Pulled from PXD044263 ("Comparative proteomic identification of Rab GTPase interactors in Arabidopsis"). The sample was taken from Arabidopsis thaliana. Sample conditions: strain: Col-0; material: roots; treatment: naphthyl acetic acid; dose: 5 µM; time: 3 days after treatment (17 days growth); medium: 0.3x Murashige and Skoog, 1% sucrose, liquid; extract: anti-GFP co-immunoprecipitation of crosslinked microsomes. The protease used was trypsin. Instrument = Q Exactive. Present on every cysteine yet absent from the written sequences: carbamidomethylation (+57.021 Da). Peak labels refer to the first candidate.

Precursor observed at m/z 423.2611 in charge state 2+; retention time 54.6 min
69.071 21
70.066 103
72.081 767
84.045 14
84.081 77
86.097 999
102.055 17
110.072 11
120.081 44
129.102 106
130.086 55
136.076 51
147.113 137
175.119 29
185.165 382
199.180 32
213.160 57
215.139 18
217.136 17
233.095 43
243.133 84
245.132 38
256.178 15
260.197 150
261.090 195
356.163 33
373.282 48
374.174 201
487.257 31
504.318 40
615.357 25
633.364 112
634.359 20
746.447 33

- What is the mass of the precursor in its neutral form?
  (m/z − 1.00728) × 2 = 844.508 Da.

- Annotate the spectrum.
  y1 +K (147.113) | y2 +I (260.197) | y3 +L (373.282) | y4 +M (504.318) | y5 +E (633.364) | y6 +I (746.447) | b2 +VI (213.160) | y1-H2O (129.102) | y1-NH3 (130.086) | y5-H2O (615.357) | a2 (185.165) | internal IE-CO (215.139) | internal ML-CO (217.136) | internal EM-CO (233.095) | internal IE (243.133) | internal ML (245.132) | internal EM (261.090) | internal IEM-H2O (356.163) | internal IEM (374.174) | internal IEML (487.257) | immonium V (72.081) | immonium E-H2O (84.045) | immonium K-NH3 (84.081) | immonium L/I (86.097) | immonium E (102.055)

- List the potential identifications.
  VIEMLIK (0.99)

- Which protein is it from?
  Protein VAC14 homolog (VAC14, Q9ZU97), residues 50 to 56; it is shared, with other genes numbering 3.

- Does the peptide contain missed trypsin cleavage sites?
  No site was missed.

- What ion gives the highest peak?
  Peak at m/z 86.097, assigned immonium L/I: the immonium ion of leucine or isoleucine.